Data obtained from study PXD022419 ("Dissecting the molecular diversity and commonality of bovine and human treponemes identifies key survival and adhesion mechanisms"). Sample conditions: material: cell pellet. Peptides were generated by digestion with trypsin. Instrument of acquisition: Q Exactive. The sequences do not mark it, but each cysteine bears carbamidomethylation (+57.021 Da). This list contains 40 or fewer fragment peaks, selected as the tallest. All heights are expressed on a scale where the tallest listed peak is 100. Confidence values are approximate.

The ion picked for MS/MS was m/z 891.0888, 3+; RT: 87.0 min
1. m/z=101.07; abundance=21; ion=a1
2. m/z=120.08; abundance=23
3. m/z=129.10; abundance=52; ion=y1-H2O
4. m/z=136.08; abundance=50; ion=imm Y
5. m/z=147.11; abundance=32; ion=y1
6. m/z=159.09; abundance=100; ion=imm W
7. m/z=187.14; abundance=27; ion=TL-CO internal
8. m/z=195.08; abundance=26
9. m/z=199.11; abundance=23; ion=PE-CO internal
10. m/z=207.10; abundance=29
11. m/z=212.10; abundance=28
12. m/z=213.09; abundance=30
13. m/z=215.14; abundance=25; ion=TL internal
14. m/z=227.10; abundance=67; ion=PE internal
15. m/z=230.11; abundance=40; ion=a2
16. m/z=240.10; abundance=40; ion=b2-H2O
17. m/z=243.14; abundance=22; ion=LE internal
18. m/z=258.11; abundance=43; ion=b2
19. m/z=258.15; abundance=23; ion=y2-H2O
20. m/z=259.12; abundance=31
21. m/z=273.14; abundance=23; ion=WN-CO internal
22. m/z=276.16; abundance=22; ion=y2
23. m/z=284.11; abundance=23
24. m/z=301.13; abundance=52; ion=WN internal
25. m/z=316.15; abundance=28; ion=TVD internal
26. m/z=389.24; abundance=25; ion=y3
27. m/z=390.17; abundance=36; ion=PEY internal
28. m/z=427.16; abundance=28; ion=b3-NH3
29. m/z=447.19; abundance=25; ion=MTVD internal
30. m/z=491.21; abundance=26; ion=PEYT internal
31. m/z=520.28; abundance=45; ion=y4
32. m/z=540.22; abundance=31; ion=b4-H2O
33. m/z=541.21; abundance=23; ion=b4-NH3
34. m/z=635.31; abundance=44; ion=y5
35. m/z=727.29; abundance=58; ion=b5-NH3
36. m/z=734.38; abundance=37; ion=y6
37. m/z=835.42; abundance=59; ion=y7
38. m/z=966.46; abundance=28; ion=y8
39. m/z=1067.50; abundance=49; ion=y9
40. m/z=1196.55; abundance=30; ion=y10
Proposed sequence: QEWNWKPEYTLETMTVDMLEK (prob. 99%)
Error: +3.7 ppm
Explained intensity: 87%
Backbone bonds with an ion: 11 of 20
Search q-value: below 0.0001
From protein: NAD-dependent epimerase/dehydratase domain-containing protein (HMPREF9195_00877, A0AA87NRU9)
Location: 290-310
Measured neutral mass: 2670.245 Da